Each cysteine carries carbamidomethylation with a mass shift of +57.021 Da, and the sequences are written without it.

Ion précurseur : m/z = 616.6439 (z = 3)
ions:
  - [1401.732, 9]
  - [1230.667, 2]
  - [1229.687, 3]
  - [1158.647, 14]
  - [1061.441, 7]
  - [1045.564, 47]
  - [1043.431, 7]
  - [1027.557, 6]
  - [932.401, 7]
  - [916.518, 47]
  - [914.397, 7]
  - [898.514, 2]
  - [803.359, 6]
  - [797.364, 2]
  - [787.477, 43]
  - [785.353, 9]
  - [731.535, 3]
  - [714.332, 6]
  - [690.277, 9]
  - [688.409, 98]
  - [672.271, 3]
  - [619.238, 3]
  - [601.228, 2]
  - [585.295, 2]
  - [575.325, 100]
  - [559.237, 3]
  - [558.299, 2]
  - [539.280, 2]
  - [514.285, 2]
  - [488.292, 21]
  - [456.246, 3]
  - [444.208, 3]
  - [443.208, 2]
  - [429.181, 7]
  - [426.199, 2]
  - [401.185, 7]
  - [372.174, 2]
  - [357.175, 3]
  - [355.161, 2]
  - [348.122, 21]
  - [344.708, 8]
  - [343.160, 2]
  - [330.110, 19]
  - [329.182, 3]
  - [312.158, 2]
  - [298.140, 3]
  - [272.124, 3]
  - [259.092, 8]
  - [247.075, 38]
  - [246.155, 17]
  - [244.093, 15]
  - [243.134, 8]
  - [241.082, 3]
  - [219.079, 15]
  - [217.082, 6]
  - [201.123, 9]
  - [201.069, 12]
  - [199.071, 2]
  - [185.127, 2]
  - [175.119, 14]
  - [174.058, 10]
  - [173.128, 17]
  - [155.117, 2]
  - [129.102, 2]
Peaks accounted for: {"y1": 175.119, "y2": 246.155, "y3": 488.292, "y4": 575.325, "y5": 688.409, "y5++": 344.708, "y6": 787.477, "y7": 916.518, "y8": 1045.564, "y9": 1158.647, "y10": 1229.687, "y12": 1401.732, "b2": 247.075, "b3": 348.122, "b6": 619.238, "b7": 690.277, "b8": 803.359, "b9": 932.401, "b10": 1061.441, "y4-NH3": 558.299, "y7-H2O": 898.514, "y8-H2O": 1027.557, "b3-H2O": 330.110, "b4-H2O": 429.181, "b6-H2O": 601.228, "b7-H2O": 672.271, "b8-H2O": 785.353, "b9-H2O": 914.397, "b10-H2O": 1043.431, "a2": 219.079, "internal TV-CO": 173.128, "internal AL": 185.127, "internal DT-H2O": 199.071, "internal TV": 201.123, "internal DT": 217.082, "internal EE-H2O": 241.082, "internal LE": 243.134, "internal GDA": 244.093, "internal EE": 259.092, "internal VGD": 272.124, "internal VGDA": 343.160, "internal GDAL": 357.175, "internal LEE": 372.174}
Best hit: MDTVGDALEEVLSK(gg)AR (0.99)
Modified residues: a diglycine remnant of ubiquitin on K14
Elemental formula: C76H130N22O29S
Monoisotopic mass: 1846.9095 Da
Error: +0.2 ppm
Intensity explained: 90%
Organism: Mus musculus
Neutral mass: 1846.910 Da

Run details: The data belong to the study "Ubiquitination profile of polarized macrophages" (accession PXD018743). Sample organism: Mus musculus. Sample details: material: macrophages; treatment: interleukin-4; extract: K-ε-GG ubiquitin remnant peptide enrichment. Proteins were subjected to digestion with trypsin. The measurements used Q Exactive as the mass spectrometer and HCD for fragmentation.